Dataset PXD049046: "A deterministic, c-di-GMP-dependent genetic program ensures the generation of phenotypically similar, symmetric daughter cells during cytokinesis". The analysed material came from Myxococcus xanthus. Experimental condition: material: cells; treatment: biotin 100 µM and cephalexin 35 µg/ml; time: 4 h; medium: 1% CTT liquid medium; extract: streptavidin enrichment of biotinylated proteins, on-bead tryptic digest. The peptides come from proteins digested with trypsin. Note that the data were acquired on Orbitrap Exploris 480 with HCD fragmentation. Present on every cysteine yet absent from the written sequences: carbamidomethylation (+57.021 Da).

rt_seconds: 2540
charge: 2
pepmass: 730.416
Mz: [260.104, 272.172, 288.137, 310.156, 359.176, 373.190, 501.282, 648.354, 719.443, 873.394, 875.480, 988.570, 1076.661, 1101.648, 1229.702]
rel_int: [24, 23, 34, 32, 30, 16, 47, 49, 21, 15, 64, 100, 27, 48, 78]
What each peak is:
501.282  y2
648.354  y3
875.480  y5
988.570  y6
1101.648  y7
1229.702  y9
288.137  b3
359.176  b4
260.104  int. MGA
373.190  int. MGAI
Candidate sequences: {"VMGAILNLFK[+226.0776]K": "80%", "VMGAILNLFKK[+226.0776]": "5%"}
The fragments leave the site open.